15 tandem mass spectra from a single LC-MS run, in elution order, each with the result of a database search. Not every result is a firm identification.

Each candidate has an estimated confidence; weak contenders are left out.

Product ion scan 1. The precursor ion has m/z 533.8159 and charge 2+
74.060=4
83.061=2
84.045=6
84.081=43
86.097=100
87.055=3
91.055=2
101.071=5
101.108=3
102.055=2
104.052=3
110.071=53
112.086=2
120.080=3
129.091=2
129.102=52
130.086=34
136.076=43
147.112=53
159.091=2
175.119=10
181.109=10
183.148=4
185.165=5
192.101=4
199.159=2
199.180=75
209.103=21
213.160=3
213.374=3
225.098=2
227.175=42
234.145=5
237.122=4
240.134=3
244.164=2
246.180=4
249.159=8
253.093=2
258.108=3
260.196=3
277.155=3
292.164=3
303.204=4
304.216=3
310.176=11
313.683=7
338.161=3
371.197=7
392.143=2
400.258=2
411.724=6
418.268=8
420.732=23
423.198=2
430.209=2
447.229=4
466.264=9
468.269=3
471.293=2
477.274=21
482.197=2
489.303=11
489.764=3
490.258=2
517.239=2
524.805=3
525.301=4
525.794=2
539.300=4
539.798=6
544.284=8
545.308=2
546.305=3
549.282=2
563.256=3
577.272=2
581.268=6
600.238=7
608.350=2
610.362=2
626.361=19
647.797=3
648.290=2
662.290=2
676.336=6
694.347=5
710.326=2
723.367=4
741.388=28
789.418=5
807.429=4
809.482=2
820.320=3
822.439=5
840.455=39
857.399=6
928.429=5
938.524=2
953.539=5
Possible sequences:
#1 LLVDHAGTIK, 0.99
Specificity: one end was not made by the enzyme
Marked peaks: T immonium = 74.06, K-NH3 immonium = 84.08, L/I immonium = 86.10, K immonium = 101.11, H immonium = 110.07, y1-H2O = 129.10, y1-NH3 = 130.09, y1 = 147.11, HA-CO internal = 181.11, LV-CO internal = 185.17, a2 = 199.18, HA internal = 209.10, LV internal = 213.16, DH-CO internal = 225.10, b2 = 227.18, DH internal = 253.09, y2 = 260.20, y6++ = 313.68, y7++ = 371.20, y4-H2O = 400.26, y8-H2O++ = 411.72, y4 = 418.27, y8++ = 420.73, VDHA internal = 423.20, y9-H2O++ = 468.27, y5-H2O = 471.29, y9++ = 477.27, y5 = 489.30, prec-H2O++ = 524.81, prec-NH3++ = 525.30, y6-H2O = 608.35, y6 = 626.36, y7 = 741.39, b8-H2O = 789.42, b8 = 807.43, y8-H2O = 822.44, y8 = 840.46, y9 = 953.54

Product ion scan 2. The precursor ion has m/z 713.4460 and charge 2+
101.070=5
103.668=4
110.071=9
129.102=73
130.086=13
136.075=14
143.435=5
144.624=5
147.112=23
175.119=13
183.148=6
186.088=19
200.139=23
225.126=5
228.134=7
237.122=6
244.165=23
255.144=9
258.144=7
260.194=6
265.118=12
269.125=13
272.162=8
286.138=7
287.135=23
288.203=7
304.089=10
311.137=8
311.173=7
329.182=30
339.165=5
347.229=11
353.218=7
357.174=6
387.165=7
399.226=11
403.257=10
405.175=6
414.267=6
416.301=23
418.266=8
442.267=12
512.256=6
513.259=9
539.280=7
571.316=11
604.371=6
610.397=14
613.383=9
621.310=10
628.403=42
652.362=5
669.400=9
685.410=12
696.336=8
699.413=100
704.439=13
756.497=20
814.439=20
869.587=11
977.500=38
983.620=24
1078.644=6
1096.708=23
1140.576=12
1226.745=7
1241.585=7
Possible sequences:
#1 AKELNLKPLASIK with an M+1 precursor, 0.99
Marked peaks: y1-H2O = 129.10, y1-NH3 = 130.09, y1 = 147.11, b2 = 200.14, y2 = 260.19, LAS internal = 272.16, b3-H2O = 311.17, b3 = 329.18, ELN-H2O internal = 339.17, y3 = 347.23, ELN internal = 357.17, y4 = 418.27, b4 = 442.27, b5-NH3 = 539.28, y11-H2O++ = 604.37, y6-H2O = 610.40, y11++ = 613.38, y6 = 628.40, b6-NH3 = 652.36, b6 = 669.40, prec-NH3++ = 704.44, y7 = 756.50, y8 = 869.59, y9 = 983.62, b10 = 1078.64, y10 = 1096.71

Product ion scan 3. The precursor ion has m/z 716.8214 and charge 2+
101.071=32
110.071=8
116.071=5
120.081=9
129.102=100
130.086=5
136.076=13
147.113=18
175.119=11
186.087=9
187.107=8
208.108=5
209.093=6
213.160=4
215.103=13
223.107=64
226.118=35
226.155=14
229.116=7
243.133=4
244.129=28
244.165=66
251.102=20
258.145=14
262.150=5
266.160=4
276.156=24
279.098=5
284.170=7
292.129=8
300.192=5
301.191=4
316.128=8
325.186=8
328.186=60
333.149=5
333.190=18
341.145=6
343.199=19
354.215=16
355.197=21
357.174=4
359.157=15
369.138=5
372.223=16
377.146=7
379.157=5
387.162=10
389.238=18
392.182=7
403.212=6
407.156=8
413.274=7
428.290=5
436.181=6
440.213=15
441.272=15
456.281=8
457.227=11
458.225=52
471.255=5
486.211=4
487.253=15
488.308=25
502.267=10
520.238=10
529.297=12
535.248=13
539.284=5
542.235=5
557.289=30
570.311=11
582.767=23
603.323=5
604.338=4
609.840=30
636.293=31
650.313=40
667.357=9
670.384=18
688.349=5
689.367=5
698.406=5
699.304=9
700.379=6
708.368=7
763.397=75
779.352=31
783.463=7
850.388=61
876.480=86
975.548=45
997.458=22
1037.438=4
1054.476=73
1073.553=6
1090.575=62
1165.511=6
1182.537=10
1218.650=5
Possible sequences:
#1 SYQGFAE[Methyl]TSDASR, 0.85
Marked peaks: Q immonium = 101.07, F immonium = 120.08, Y immonium = 136.08, y1 = 175.12, a2 = 223.11, b2 = 251.10, y2 = 262.15, y3 = 333.19, b3 = 379.16, b4 = 436.18, y5 = 535.25, y11-H2O++ = 582.77, y6 = 636.29, y7 = 779.35, y8 = 850.39, y9 = 997.46, y10 = 1054.48, y11-NH3 = 1165.51, y11 = 1182.54

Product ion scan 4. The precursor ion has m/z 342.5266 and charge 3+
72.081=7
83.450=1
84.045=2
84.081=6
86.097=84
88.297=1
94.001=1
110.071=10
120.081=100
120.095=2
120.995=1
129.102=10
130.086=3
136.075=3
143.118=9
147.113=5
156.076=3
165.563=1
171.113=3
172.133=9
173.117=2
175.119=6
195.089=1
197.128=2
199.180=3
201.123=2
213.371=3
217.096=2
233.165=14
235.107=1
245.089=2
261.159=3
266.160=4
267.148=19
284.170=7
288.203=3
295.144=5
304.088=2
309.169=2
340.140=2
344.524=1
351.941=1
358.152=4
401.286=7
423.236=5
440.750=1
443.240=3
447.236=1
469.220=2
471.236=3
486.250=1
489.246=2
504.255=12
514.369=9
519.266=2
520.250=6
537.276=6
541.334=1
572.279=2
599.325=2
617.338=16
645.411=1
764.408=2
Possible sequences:
#1 IFFLGYHK with an M+1 precursor, 0.99
Marked peaks: K-NH3 immonium = 84.08, L/I immonium = 86.10, H immonium = 110.07, F immonium = 120.08, y1-H2O = 129.10, y1-NH3 = 130.09, Y immonium = 136.08, LG-CO internal = 143.12, y1 = 147.11, LG internal = 171.11, a2 = 233.17, b2 = 261.16, y2-H2O = 266.16, y2-NH3 = 267.15, y2 = 284.17, FF internal = 295.14, y5++ = 309.17, GYH internal = 358.15, y3 = 447.24, LGYH internal = 471.24, y4 = 504.26, y5 = 617.34, y6 = 764.41

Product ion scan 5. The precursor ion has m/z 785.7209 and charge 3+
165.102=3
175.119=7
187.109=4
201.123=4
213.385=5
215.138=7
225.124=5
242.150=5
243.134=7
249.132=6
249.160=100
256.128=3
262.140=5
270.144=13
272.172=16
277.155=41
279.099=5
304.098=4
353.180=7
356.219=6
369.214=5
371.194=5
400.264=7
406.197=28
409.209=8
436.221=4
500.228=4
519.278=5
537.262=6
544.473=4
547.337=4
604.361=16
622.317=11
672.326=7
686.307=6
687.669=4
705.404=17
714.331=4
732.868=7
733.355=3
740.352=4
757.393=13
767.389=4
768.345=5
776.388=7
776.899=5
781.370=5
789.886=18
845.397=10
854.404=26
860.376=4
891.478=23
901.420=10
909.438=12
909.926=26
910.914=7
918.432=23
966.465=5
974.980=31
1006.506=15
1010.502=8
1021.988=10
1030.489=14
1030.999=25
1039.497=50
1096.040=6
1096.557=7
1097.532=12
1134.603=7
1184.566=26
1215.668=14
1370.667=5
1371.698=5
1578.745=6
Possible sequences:
#1 YLELQENSNEKDWTGFKPR with an M+1 precursor, 0.99
Marked peaks: y1 = 175.12, LE-CO internal = 215.14, LE-H2O internal = 225.12, LQ internal = 242.15, LE internal = 243.13, a2 = 249.16, y2 = 272.17, b2 = 277.16, ELQ-H2O internal = 353.18, LEL internal = 356.22, ELQ internal = 371.19, y3 = 400.26, b3 = 406.20, b4 = 519.28, y4 = 547.34, y5 = 604.36, y6 = 705.40, y12++ = 732.87, b6 = 776.39, y13-NH3++ = 781.37, y13++ = 789.89, y14-H2O++ = 845.40, y14++ = 854.40, y7 = 891.48, y15-H2O++ = 909.44, y15-NH3++ = 909.93, y15++ = 918.43, y16-NH3++ = 966.47, y16++ = 974.98, y8 = 1006.51, y17-H2O++ = 1030.49, y17-NH3++ = 1031.00, y17++ = 1039.50, y18++ = 1096.04, y9 = 1134.60, y13 = 1578.75

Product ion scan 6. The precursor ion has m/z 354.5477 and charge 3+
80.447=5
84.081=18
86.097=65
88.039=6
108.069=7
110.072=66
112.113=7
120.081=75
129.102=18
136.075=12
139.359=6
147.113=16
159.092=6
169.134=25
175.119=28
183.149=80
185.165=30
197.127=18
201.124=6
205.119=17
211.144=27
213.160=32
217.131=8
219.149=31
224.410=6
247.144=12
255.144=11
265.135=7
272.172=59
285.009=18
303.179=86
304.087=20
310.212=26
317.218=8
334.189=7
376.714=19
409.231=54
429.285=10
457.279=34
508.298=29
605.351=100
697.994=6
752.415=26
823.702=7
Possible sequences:
#1 PLVFPVHPR, 0.99
Specificity: one end was not made by the enzyme
Marked peaks: L/I immonium = 86.10, H immonium = 110.07, F immonium = 120.08, PV-CO internal = 169.13, y1 = 175.12, a2 = 183.15, LV-CO internal = 185.17, PV internal = 197.13, y3++ = 205.12, b2 = 211.14, LV internal = 213.16, VF-CO internal = 219.15, VF internal = 247.14, y2-NH3 = 255.14, y2 = 272.17, y5++ = 303.18, b3 = 310.21, PVH internal = 334.19, y6++ = 376.71, y3 = 409.23, a4 = 429.29, b4 = 457.28, y4 = 508.30, y5 = 605.35, y6 = 752.42

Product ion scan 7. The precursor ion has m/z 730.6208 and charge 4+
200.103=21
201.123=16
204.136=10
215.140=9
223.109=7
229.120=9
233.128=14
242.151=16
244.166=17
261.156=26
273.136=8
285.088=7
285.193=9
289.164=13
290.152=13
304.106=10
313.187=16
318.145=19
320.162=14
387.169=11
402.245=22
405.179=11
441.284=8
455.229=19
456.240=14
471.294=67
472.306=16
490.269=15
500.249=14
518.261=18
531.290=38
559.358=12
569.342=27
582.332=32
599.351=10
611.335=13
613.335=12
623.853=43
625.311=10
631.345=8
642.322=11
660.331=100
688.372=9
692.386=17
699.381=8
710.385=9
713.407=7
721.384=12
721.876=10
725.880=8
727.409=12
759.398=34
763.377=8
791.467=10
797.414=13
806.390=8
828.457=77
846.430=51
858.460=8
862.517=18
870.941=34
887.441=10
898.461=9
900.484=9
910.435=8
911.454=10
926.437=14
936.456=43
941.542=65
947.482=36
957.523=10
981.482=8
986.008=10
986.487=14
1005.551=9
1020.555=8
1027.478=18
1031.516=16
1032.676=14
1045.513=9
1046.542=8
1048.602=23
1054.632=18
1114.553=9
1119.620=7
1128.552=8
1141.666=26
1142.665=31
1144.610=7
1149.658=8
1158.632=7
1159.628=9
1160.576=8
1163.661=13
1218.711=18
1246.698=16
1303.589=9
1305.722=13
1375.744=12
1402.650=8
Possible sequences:
#1 GAALKQPYSDLPAHYGAMVTSVEELNR with an M+2 precursor, 0.99
Marked peaks: b3 = 200.10, a4 = 285.19, y2 = 289.16, b4 = 313.19, y3 = 402.25, b5 = 441.28, y4 = 531.29, b6 = 569.34, y5-H2O = 642.32, y5 = 660.33, y6 = 759.40, y7 = 846.43, b17++ = 870.94, y16++ = 887.44, b18++ = 936.46, y8 = 947.48, b19++ = 986.01, b10 = 1031.52, y9 = 1046.54, b11 = 1144.61, y10-NH3 = 1160.58

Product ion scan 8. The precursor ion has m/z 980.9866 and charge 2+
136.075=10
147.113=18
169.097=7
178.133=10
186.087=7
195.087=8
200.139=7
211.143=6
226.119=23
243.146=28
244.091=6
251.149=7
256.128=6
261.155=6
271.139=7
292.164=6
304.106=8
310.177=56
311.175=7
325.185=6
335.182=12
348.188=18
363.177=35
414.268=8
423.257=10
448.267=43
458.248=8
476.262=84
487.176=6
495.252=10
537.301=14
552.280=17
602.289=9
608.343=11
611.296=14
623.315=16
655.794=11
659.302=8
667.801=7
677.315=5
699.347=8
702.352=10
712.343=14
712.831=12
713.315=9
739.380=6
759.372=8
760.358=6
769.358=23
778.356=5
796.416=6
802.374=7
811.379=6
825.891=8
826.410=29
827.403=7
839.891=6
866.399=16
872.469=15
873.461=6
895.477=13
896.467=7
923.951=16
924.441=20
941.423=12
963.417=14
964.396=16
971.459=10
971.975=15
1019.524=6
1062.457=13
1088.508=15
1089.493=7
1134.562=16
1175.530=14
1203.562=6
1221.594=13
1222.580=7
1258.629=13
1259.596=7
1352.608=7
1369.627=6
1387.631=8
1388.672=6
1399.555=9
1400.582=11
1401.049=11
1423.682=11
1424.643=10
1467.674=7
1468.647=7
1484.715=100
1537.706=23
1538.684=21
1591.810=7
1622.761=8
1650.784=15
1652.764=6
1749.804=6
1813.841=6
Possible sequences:
#1 LPAGHPEGIFDSMANIYK with an M+1 precursor, 0.99
Marked peaks: Y immonium = 136.08, y1 = 147.11, PA internal = 169.10, AN internal = 186.09, GH internal = 195.09, b2 = 211.14, PAG internal = 226.12, y2-H2O = 292.16, y2 = 310.18, PAGH internal = 363.18, y3 = 423.26, a5 = 448.27, b5-H2O = 458.25, b5 = 476.26, y4 = 537.30, b12-H2O++ = 602.29, y5 = 608.34, b12++ = 611.30, PEGIFD internal = 659.30, b13-H2O++ = 667.80, b7 = 702.35, b14++ = 712.34, y6 = 739.38, b8 = 759.37, b15-H2O++ = 760.36, b15++ = 769.36, y14-H2O++ = 802.37, y14++ = 811.38, b16++ = 825.89, y7 = 826.41, y15++ = 839.89, y16-H2O++ = 866.40, b9 = 872.47, y17++ = 923.95, y8 = 941.42, prec-NH3++ = 971.98, b10 = 1019.52, y9 = 1088.51, b11 = 1134.56, b12-H2O = 1203.56, b12 = 1221.59, y11 = 1258.63, b13 = 1352.61, y12-H2O = 1369.63, y12 = 1387.63, b14 = 1423.68, y13-NH3 = 1467.67, y13 = 1484.72, b15 = 1537.71, b16 = 1650.78, y16 = 1749.80, b17 = 1813.84

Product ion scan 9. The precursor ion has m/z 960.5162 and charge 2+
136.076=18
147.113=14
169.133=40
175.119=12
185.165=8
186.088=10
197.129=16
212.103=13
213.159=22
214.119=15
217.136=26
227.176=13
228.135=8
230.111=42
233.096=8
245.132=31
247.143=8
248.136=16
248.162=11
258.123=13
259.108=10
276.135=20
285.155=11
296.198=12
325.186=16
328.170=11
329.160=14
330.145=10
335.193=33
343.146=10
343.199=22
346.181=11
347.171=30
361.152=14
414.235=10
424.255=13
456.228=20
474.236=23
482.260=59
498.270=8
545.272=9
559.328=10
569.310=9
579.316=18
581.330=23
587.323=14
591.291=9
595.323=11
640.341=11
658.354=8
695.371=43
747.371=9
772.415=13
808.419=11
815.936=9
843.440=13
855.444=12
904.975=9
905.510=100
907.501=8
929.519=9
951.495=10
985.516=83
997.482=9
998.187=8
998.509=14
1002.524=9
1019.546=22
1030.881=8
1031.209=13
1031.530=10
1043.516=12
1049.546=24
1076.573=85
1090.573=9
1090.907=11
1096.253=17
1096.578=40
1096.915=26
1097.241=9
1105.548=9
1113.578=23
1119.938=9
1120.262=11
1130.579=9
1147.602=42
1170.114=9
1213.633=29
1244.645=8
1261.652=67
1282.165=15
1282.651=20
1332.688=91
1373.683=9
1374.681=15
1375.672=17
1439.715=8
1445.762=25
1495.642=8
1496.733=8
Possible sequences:
#1 LMTQLANAGNPINVFSTK with an M+1 precursor, 0.90
Marked peaks: y1 = 147.11, AN internal = 186.09, NP internal = 212.10, NV internal = 214.12, a2 = 217.14, IN internal = 228.14, MT internal = 233.10, b2 = 245.13, VF internal = 247.14, y2 = 248.16, NPI internal = 325.19, b3-H2O = 328.17, y3 = 335.19, MTQ-H2O internal = 343.15, TQL internal = 343.20, b3 = 346.18, MTQ internal = 361.15, TQLA internal = 414.24, PINV internal = 424.26, b4-H2O = 456.23, b4 = 474.24, y4 = 482.26, a5 = 559.33, b5-H2O = 569.31, y5 = 581.33, b5 = 587.32, b6-H2O = 640.34, b6 = 658.35, y6 = 695.37, b8 = 843.44, y8 = 905.51, prec-NH3++ = 951.50, b10-NH3 = 997.48, y9-NH3 = 1002.52, y9 = 1019.55, y10 = 1076.57, y11-NH3 = 1130.58, y11 = 1147.60, y12 = 1261.65, y13 = 1332.69, y14 = 1445.76

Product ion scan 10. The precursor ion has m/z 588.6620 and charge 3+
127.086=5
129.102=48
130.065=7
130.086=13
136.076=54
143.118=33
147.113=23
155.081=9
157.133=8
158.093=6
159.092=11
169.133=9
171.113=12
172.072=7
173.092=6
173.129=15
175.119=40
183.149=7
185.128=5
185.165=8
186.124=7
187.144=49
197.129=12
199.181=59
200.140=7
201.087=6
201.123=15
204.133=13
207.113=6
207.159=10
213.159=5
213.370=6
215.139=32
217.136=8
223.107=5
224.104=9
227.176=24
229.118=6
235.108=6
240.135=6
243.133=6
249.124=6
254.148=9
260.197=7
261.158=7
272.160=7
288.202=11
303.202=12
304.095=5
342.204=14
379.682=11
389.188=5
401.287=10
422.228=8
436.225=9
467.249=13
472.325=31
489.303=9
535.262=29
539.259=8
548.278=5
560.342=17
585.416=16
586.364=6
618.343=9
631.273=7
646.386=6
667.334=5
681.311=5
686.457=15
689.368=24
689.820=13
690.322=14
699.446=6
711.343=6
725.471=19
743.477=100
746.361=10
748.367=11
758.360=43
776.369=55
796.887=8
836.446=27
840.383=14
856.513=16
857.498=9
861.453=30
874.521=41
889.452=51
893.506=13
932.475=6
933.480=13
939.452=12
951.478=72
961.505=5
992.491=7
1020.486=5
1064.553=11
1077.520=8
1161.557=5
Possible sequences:
#1 RQSYPGSLMGTLALLR with an M+1 precursor, 0.99
Marked peaks: Y immonium = 136.08, y1-NH3 = 158.09, y1 = 175.12, GTL-H2O internal = 254.15, GTL internal = 272.16, y2 = 288.20, b7-H2O++ = 379.68, GSLM internal = 389.19, y3 = 401.29, b8-H2O++ = 436.23, y4 = 472.33, b4 = 535.26, b10++ = 539.26, y6 = 686.46, y7-H2O = 725.47, y7 = 743.48, b7-H2O = 758.36, b7 = 776.37, y8-H2O = 856.51, y8-NH3 = 857.50, a8 = 861.45, y8 = 874.52, b8 = 889.45, b9 = 1020.49, b10 = 1077.52

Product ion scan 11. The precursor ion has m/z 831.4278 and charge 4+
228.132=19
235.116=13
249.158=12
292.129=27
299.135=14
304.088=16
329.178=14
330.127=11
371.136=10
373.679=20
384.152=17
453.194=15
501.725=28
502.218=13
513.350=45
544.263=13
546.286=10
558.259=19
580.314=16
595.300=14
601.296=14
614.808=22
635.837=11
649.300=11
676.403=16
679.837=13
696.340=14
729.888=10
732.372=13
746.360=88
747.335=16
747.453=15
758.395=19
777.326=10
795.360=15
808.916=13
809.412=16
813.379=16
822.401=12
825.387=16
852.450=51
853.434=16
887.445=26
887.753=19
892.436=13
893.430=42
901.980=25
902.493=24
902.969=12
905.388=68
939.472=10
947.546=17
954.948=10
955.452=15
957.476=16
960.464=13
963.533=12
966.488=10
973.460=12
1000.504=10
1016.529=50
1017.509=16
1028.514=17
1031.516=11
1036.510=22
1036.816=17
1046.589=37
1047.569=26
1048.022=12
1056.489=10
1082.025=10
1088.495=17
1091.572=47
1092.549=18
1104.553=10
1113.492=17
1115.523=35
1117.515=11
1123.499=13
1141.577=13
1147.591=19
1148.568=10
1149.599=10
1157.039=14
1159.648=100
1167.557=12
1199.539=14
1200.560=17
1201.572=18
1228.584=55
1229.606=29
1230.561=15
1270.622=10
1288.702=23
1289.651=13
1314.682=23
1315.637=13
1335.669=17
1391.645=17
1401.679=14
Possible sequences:
#1 NNYHTFQPLLYQVSTGGLEPDSIAYPLRK with an M+1 precursor, 0.98
Marked peaks: GGL internal = 228.13, b7++ = 453.19, b8++ = 501.73, y4 = 513.35, b9++ = 558.26, b10++ = 614.81, y11-H2O++ = 635.84, y5 = 676.40, b11++ = 696.34, y13++ = 729.89, y6 = 747.45, b6 = 777.33, y16++ = 852.45, b14++ = 853.43, y17++ = 901.98, b7 = 905.39, b18++ = 1017.51, b19++ = 1082.03, b9 = 1115.52, y10 = 1159.65, y11 = 1288.70

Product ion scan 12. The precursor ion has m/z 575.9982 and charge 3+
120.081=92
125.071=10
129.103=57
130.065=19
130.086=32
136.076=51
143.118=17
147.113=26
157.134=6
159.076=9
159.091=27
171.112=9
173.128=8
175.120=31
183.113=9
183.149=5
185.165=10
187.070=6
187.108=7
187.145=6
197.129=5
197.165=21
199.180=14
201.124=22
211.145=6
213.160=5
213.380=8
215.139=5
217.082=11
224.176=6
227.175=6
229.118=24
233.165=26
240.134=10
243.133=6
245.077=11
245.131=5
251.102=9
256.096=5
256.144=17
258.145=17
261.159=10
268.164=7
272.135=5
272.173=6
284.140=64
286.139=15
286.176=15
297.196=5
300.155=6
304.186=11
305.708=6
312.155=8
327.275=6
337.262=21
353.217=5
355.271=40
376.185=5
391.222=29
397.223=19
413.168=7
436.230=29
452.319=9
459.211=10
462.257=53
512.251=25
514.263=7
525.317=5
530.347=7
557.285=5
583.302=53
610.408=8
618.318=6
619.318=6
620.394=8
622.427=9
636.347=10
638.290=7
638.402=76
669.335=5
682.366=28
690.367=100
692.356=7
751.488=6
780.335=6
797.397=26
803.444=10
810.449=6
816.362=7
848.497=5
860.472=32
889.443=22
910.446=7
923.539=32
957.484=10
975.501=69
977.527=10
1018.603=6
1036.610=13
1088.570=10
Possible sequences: unassigned

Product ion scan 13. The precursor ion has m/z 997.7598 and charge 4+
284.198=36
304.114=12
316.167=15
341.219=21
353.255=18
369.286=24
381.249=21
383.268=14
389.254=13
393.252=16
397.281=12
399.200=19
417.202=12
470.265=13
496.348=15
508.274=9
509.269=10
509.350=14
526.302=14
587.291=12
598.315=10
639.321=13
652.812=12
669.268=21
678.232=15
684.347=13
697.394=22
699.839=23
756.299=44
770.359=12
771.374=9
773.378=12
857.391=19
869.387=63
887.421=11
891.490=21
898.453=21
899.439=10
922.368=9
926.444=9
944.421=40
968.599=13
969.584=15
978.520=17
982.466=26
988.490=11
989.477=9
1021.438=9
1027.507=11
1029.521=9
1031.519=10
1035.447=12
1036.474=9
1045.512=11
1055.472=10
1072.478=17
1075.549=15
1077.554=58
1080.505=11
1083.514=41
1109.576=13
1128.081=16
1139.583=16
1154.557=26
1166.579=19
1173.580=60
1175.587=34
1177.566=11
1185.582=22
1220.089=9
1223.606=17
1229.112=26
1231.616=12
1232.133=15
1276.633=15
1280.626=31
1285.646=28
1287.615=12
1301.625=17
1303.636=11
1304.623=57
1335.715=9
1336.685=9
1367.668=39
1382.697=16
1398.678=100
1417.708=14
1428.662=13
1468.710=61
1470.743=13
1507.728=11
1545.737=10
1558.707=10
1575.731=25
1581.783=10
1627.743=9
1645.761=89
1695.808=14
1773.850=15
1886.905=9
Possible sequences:
#1 ILGIVN[Deamidated]GDDFQMILSDTPGIIKPAYELQSSMMDFVK with an M+1 precursor, 0.90
Marked peaks: b3 = 284.20, SDT internal = 304.11, a4 = 369.29, PGII internal = 381.25, LGIV internal = 383.27, y3 = 393.25, b4 = 397.28, LSDT internal = 417.20, b5 = 496.35, y4 = 508.27, y5 = 639.32, y6 = 770.36, y7 = 857.39, y15++ = 887.42, b9 = 898.45, y8 = 944.42, b10-H2O = 1027.51, b10 = 1045.51, y9-NH3 = 1055.47, y9 = 1072.48, y19++ = 1077.55, y20++ = 1128.08, b11 = 1173.58, y10 = 1185.58, y22-H2O++ = 1220.09, y22++ = 1229.11, y23-H2O++ = 1276.63, y23++ = 1285.65, b12-NH3 = 1287.62, b12 = 1304.62, b13 = 1417.71, y14-H2O = 1627.74, y14 = 1645.76, y15 = 1773.85

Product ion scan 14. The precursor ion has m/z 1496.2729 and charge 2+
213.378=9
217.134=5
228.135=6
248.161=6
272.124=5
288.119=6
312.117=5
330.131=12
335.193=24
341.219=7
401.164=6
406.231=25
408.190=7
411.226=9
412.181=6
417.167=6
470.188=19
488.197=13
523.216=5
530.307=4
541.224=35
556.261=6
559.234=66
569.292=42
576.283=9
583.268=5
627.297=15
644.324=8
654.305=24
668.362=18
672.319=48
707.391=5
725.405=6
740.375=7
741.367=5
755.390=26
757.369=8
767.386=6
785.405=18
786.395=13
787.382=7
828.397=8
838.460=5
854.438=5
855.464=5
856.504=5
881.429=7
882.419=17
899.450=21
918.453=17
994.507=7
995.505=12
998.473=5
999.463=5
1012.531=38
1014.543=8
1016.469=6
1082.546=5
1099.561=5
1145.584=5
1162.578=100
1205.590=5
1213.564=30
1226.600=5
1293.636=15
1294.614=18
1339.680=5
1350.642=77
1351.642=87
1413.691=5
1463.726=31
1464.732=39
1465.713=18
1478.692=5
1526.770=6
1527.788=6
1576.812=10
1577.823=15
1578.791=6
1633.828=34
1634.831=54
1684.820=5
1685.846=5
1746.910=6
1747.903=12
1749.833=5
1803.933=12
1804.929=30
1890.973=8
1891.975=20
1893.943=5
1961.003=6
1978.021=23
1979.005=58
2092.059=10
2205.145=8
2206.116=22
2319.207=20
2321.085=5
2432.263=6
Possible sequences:
#1 SAEEAAILNISSGLGLIGMPFYSVYASTK with an M+2 precursor, 0.99
Marked peaks: LN internal = 228.14, y2 = 248.16, EAA internal = 272.12, b3 = 288.12, AEE-H2O internal = 312.12, AEE internal = 330.13, y3 = 335.19, ILN internal = 341.22, AEEA internal = 401.16, y4 = 406.23, PFY internal = 408.19, b4 = 417.17, b5-H2O = 470.19, b5 = 488.20, b6-H2O = 541.22, b6 = 559.23, y5 = 569.29, a7 = 644.32, b7-H2O = 654.31, y6 = 668.36, b7 = 672.32, y7 = 755.39, b8-H2O = 767.39, b8 = 785.41, b9-H2O = 881.43, b9-NH3 = 882.42, b9 = 899.45, y8 = 918.45, b10-H2O = 994.51, b10-NH3 = 995.51, b10 = 1012.53, b11-NH3 = 1082.55, b11 = 1099.56, y10 = 1162.58, b13-NH3 = 1226.60, y11 = 1293.64, b14-NH3 = 1339.68, y12 = 1350.64, y12 isotope = 1351.64, y13 = 1463.73, y13 isotope = 1464.73, y14 = 1576.81, y14 isotope = 1577.82, y15 = 1633.83, y15 isotope = 1634.83, y16 = 1746.91, y16 isotope = 1747.90, y17 = 1803.93, y17 isotope = 1804.93, y18 = 1890.97, y18 isotope = 1891.98, y19 = 1978.02, y21 = 2205.15

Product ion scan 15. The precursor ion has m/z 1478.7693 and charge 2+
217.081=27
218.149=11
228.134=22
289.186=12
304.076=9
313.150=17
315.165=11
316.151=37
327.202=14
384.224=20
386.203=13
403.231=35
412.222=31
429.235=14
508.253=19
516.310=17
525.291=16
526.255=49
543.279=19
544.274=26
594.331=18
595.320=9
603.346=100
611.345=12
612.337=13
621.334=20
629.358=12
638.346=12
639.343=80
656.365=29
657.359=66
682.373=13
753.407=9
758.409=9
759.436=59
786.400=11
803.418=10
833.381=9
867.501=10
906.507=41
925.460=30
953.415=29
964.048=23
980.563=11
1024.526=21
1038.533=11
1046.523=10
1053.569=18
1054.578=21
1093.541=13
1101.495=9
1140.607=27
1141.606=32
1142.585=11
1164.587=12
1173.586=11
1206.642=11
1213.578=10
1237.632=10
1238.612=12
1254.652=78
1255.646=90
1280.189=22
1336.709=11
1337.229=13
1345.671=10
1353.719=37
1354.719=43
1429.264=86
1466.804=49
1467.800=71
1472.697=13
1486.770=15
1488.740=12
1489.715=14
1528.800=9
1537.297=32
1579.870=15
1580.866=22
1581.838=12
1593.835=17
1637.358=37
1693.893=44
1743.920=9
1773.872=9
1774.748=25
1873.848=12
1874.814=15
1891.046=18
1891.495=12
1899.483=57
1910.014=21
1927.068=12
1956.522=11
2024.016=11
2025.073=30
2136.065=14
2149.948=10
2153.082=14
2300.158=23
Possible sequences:
#1 SEVLNLFQDSQN[Deamidated]ILVNSFFGVSLNAAK with an M+1 precursor, 0.55
#2 SEVLNLFQDSQ[Deamidated]NILVNSFFGVSLNAAK with an M+1 precursor, 0.30
Marked peaks for the first candidate: b2 = 217.08, y2 = 218.15, LN internal = 228.13, y3 = 289.19, SLN internal = 315.17, b3 = 316.15, VLN internal = 327.20, y4-NH3 = 386.20, y4 = 403.23, b4 = 429.24, y5 = 516.31, b5-NH3 = 526.26, b5 = 543.28, y6 = 603.35, b6-H2O = 638.35, b6-NH3 = 639.34, b6 = 656.37, y8 = 759.44, b7-NH3 = 786.40, b7 = 803.42, y9 = 906.51, b9 = 1046.52, y10 = 1053.57, y10 isotope = 1054.58, y11 = 1140.61, y11 isotope = 1141.61, y12-NH3 = 1237.63, y12 = 1254.65, y23-NH3++ = 1255.65, y13-NH3 = 1336.71, y13 = 1353.72, y13 isotope = 1354.72, y14 = 1466.80, y14 isotope = 1467.80, b13-NH3 = 1472.70, b13 = 1489.72, y15 = 1579.87, y15 isotope = 1580.87, y18 = 1910.01, y20-NH3 = 2136.07, y20 = 2153.08, y21 = 2300.16

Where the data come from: The sample material stems from Maribacter sp. MAR_2009_72. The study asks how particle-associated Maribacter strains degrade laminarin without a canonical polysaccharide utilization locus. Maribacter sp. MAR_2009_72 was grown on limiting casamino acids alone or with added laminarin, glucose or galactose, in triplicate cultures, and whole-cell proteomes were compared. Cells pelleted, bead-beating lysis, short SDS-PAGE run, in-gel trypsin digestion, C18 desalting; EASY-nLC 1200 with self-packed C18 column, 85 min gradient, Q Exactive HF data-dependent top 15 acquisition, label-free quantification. Protein digestion was performed with trypsin. How were the spectra acquired? On Q Exactive HF, using HCD.